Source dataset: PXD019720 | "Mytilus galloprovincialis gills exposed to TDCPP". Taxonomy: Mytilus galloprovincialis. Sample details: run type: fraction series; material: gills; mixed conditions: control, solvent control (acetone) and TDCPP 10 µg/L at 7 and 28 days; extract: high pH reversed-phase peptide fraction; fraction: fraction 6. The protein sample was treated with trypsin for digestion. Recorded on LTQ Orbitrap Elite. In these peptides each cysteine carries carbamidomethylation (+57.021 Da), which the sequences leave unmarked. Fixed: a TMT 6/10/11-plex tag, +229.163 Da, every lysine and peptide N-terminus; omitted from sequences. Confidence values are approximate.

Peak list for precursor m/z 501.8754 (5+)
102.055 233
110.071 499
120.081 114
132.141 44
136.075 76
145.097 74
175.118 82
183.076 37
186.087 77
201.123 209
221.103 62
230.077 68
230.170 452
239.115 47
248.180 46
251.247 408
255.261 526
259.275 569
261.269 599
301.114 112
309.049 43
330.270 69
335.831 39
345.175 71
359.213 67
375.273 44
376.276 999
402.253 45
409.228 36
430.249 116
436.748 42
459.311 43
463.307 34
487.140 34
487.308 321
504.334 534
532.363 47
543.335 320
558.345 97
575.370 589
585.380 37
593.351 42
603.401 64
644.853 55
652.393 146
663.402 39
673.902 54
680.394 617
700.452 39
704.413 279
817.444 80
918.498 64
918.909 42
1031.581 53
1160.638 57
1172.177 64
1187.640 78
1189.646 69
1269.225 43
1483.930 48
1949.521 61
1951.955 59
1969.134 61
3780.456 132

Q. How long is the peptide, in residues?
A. 18 amino acid residues.

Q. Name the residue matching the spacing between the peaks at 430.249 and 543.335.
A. Here the gap is 113.086, a match for leucine or isoleucine (L/I) with its residue mass of 113.084.

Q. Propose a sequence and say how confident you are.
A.
1. EAIHHTLQQTANDLEAQK	very strong

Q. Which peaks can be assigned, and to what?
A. [(376.276, "y1"), (504.334, "y2"), (575.370, "y3"), (704.413, "y4"), (359.213, "b1"), (430.249, "b2"), (543.335, "b3"), (680.394, "b4"), (817.444, "b5"), (409.228, "b5^2+"), (918.498, "b6"), (1031.581, "b7"), (487.308, "y2-17"), (558.345, "y3-17"), (402.253, "a2"), (652.393, "a4"), (186.087, "internal AN"), (221.103, "internal HT-18"), (230.077, "internal ND"), (239.115, "internal HT"), (301.114, "internal AND"), (102.055, "E immonium"), (110.071, "H immonium"), (230.170, "cleaved tag")]